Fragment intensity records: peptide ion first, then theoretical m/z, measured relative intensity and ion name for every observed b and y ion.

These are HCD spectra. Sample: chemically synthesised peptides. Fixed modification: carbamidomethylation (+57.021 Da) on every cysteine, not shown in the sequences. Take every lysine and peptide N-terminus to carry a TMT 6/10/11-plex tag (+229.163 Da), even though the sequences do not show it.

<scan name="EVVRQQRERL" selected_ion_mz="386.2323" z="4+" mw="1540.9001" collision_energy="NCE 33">
<mz_array>132.102 288.203 329.193 351.206 357.229 359.213 362.216 375.895 395.239 415.236 417.246 418.909 421.258 458.281 470.942 557.350 563.338 592.355 627.859</mz_array>
<intensity_array>0.03 0.12 0.01 0.07 0.18 1.00 0.02 0.08 0.30 0.22 0.17 0.09 0.08 0.78 0.06 0.08 0.01 0.03 0.04</intensity_array>
<label>"y1" "y2" "y7 3+" "y5 2+" "b4 2+" "b1" "y8 3+" "b7 3+" "y9 3+" "y6 2+" "y3" "b8 3+" "b5 2+" "b2" "b9 3+" "b3" "b7 2+" "y9 2+" "b8 2+"</label>
</scan>

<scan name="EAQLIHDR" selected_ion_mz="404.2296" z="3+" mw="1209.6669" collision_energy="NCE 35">
<mz_array>175.119 214.106 270.648 290.146 359.213 427.205 430.250 540.289 558.308 653.373 671.393 852.469</mz_array>
<intensity_array>0.74 0.26 0.03 0.20 0.36 0.63 0.61 0.31 1.00 0.10 0.20 0.01</intensity_array>
<label>"y1" "y3 2+" "y4 2+" "y2" "b1" "y3" "b2" "y4" "b3" "y5" "b4" "y7"</label>
</scan>

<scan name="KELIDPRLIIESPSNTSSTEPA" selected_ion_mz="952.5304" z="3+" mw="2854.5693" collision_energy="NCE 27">
<mz_array>187.108 316.150 358.739 417.198 471.823 504.230 529.337 587.428 768.997 825.540 890.061 933.577 1025.619 1057.666 1082.641 1133.165 1176.681 1220.197 1270.720 1335.242 1798.918</mz_array>
<intensity_array>0.94 0.03 0.01 0.01 0.02 0.01 1.00 0.01 0.05 0.04 0.09 0.10 0.03 0.58 0.06 0.06 0.05 0.06 0.06 0.39 0.02</intensity_array>
<label>"y2" "y3" "b2 2+" "y4" "b4 2+" "y5" "b5 2+" "b1" "b9 2+" "b10 2+" "b11 2+" "b12 2+" "b14 2+" "b5" "b15 2+" "b16 2+" "b17 2+" "b18 2+" "b19 2+" "b20 2+" "y17"</label>
</scan>

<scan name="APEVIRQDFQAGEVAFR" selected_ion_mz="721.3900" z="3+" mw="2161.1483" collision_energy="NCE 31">
<mz_array>175.119 301.207 322.187 393.224 448.282 492.293 512.311 527.303 569.825 621.336 626.371 643.359 678.357 707.388 739.455 742.907 749.394 768.900 771.417 818.434 835.939 877.453 885.473 920.991 931.481 994.526 1024.521 1139.548 1267.607</mz_array>
<intensity_array>0.32 0.50 0.03 0.05 0.17 0.24 0.04 0.20 1.00 0.03 0.23 0.06 0.13 0.21 0.14 0.07 0.19 0.02 0.10 0.22 0.52 0.13 0.20 0.33 0.66 0.18 0.54 0.08 0.11</intensity_array>
<label>"y1" "b1" "y2" "y3" "b6 2+" "y4" "b7 2+" "b3" "b8 2+" "y5" "b4" "b9 2+" "y6" "b10 2+" "b5" "b11 2+" "y7" "y13 2+" "b12 2+" "y14 2+" "b13 2+" "y8" "b14 2+" "b15 2+" "y16 2+" "b16 2+" "y9" "y10" "y11"</label>
</scan>

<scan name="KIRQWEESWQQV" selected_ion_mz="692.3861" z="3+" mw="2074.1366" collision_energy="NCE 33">
<mz_array>118.086 246.145 294.218 374.203 428.810 492.840 585.879 587.428 650.401 714.922 758.438 851.477 915.507 979.536 1515.868</mz_array>
<intensity_array>0.10 0.19 0.03 0.01 0.05 0.02 0.03 0.03 0.17 0.46 1.00 0.70 0.53 0.07 0.02</intensity_array>
<label>"y1" "y2" "b1 2+" "y3" "b3 2+" "b4 2+" "b5 2+" "b1" "b6 2+" "b7 2+" "b8 2+" "b9 2+" "b10 2+" "b11 2+" "b8"</label>
</scan>

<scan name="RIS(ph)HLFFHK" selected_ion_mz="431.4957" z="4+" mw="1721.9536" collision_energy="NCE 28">
<mz_array>193.639 250.181 257.171 330.705 333.681 376.276 386.271 402.210 404.239 449.902 458.752 460.781 513.335 529.311 532.286 605.820 660.403 807.471</mz_array>
<intensity_array>0.05 0.01 0.62 0.15 0.03 1.00 0.05 0.01 0.07 0.04 0.20 0.05 0.36 0.10 0.27 0.18 0.07 0.03</intensity_array>
<label>"b1 2+" "b2 2+" "y2 2+" "y3 2+" "b3 2+" "y1" "b1" "b4 2+" "y4 2+" "b8 3+" "b5 2+" "y5 2+" "y2" "y6 2+" "b6 2+" "b7 2+" "y3" "y4"</label>
</scan>

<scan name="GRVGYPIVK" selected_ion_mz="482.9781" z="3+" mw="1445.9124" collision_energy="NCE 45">
<mz_array>222.150 271.684 287.192 300.195 343.244 376.276 381.727 430.253 443.293 475.344 486.795 536.329 542.361 588.428 599.383 685.481 762.446 848.544 859.499 905.566 972.583</mz_array>
<intensity_array>0.34 0.02 0.08 0.20 0.02 0.85 0.16 0.53 0.08 1.00 0.12 0.02 0.02 0.30 0.12 0.33 0.14 0.02 0.06 0.02 0.06</intensity_array>
<label>"b2 2+" "b3 2+" "b1" "b4 2+" "y4 2+" "y1" "b5 2+" "b6 2+" "b2" "y2" "b7 2+" "b8 2+" "b3" "y3" "b4" "y4" "b5" "y5" "b6" "y6" "b7"</label>
</scan>

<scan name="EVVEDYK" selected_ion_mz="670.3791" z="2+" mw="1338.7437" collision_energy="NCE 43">
<mz_array>359.213 376.276 458.281 539.339 557.350 654.366 686.392 783.409 801.419 882.477 964.482 981.545</mz_array>
<intensity_array>1.00 0.27 0.48 0.45 0.18 0.09 0.10 0.08 0.24 0.05 0.02 0.04</intensity_array>
<label>"b1" "y1" "b2" "y2" "b3" "y3" "b4" "y4" "b5" "y5" "b6" "y6"</label>
</scan>

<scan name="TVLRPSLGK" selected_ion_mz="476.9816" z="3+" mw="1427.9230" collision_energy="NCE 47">
<mz_array>331.218 350.239 376.276 398.766 430.286 433.297 442.282 443.787 500.329 527.335 543.370 546.381 549.863 633.413 730.466 1053.662</mz_array>
<intensity_array>0.68 0.07 0.30 0.02 1.00 0.72 0.03 0.02 0.03 0.04 0.33 0.25 0.02 0.30 0.35 0.02</intensity_array>
<label>"b1" "b4 2+" "y1" "b5 2+" "b2" "y2" "b6 2+" "y6 2+" "y7 2+" "b8 2+" "b3" "y3" "y8 2+" "y4" "y5" "b8"</label>
</scan>